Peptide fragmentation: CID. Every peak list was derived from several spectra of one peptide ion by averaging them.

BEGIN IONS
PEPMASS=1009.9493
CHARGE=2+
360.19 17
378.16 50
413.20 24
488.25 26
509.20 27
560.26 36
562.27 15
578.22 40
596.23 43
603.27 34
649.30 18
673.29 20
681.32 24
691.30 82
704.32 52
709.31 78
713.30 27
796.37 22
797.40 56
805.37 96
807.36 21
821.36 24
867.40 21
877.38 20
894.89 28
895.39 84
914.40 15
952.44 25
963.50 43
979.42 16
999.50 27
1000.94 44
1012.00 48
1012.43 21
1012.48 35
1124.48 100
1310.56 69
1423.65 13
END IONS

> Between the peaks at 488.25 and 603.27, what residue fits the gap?
The residue matching the gap of 115.02 is aspartate (D), residue mass 115.03.

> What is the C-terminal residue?
R, that is, arginine.

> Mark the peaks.
360.19 (y3 +NAR) | 488.25 (y4 +Q) | 603.27 (y5 +D) | 704.32 (y6 +T) | 805.37 (y7 +T) | 952.44 (y8 +F) | 1124.48 (y10 +DG) | 1310.56 (y11 +W) | 1423.65 (y12 +L) | 821.36 (y14 2+ +MS) | 894.89 (y15 2+ +F) | 378.16 (b3 +TEF) | 509.20 (b4 +M) | 596.23 (b5 +S) | 709.31 (b6 +L) | 895.39 (b7 +W) | 578.22 (b5-H2O) | 691.30 (b6-H2O) | 877.38 (b7-H2O) | 681.32 (a6) | 867.40 (a7) | 1000.94 (prec-H2O 2+)

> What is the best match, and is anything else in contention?
TEFMSLWDGFTTDQNAR - almost certain, 99%

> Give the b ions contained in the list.
b3, b4, b5, b6 and b7.

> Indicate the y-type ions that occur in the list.
y3, y4, y5, y6, y7, y8, y10, y11, y12, y14 and y15.